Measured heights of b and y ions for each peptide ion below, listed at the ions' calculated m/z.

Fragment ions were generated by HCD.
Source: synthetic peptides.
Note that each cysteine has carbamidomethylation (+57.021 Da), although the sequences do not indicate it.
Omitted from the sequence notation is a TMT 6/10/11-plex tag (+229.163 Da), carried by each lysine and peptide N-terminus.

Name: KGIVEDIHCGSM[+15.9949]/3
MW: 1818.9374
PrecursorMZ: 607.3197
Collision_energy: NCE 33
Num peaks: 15
166.053 7 y1
253.085 6 y2
294.218 2 b1²⁺
310.107 2 y3
322.728 1 b2²⁺
379.270 5 b3²⁺
428.805 3 b4²⁺
470.137 8 y4
493.326 4 b5²⁺
550.839 100 b6²⁺
607.381 22 b7²⁺
675.911 13 b8²⁺
720.280 2 y6
1100.672 4 b6
1213.756 3 b7

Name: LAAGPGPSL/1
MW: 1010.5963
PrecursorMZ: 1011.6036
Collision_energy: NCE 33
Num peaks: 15
219.134 2 y2
316.187 29 y3
343.254 48 b1
373.208 10 y4
414.291 85 b2
470.261 50 y5
485.328 97 b3
527.282 30 y6
542.350 100 b4
598.320 8 y7
639.403 6 b5
669.357 7 y8
696.424 38 b6
793.477 1 b7
880.509 13 b8

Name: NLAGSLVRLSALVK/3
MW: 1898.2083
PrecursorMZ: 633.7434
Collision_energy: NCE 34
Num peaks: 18
344.213 43 b1
376.276 100 y1
457.297 29 b2
475.344 57 y2
520.824 86 b8²⁺
528.334 29 b3
577.366 14 b9²⁺
588.428 43 y3
656.401 14 b11²⁺
659.465 29 y4
672.388 14 b5
686.448 29 y11²⁺
721.966 43 y12²⁺
746.497 29 y5
762.477 29 b13²⁺
778.508 29 y13²⁺
785.472 29 b6
859.581 29 y6

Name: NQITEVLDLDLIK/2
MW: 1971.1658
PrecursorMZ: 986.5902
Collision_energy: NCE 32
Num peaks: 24
344.213 30 b1
376.276 100 y1
472.272 53 b2
489.360 32 y2
585.356 58 b3
602.444 99 y3
686.403 25 b4
717.471 23 y4
815.446 55 b5
830.555 59 y5
914.514 54 b6
945.582 32 y6
1027.599 29 b7
1058.666 37 y7
1142.625 57 b8
1157.734 22 y8
1255.710 13 b9
1286.777 13 y9
1370.736 54 b10
1387.825 36 y10
1483.821 19 b11
1500.909 13 y11
1596.905 17 b12
1628.967 6 y12